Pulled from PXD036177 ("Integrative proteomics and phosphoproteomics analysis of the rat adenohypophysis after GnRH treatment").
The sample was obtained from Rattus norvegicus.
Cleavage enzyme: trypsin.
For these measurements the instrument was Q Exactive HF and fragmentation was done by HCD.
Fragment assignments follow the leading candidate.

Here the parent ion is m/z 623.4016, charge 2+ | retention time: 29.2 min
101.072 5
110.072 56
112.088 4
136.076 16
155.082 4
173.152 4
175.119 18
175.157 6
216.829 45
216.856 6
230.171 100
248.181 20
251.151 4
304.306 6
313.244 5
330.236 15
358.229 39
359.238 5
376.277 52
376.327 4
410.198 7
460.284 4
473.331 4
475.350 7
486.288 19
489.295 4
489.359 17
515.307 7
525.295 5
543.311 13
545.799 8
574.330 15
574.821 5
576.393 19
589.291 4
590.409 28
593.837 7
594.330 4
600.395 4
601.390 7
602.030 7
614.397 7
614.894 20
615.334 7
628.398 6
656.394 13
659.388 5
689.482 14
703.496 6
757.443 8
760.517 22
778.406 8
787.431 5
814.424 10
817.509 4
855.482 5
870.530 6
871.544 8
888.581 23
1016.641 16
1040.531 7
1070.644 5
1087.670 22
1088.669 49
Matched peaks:
mz,ion
101.07,immonium Q
230.17,whole tag
330.24,a1
358.23,b1
376.28,y1
486.29,b2
489.36,y2
525.30,b3-18
543.31,b3
590.41,y3
614.40,parent-18^2
614.89,parent-17^2
628.40,a4
656.39,b4
703.50,y4
757.44,b5
760.52,y5
870.53,b6
871.54,y6-17
888.58,y6
Top candidate: [+229.1629]-QQGITLK[+229.1629]
Reliability: confident, 99%
Modifications: a TMT 6/10/11-plex tag on the N-terminus and a TMT 6/10/11-plex tag on K7; Formula: C50[13C]8H102N12[15N]2O15; Precursor error: +2.3 ppm; Matched intensity: 47%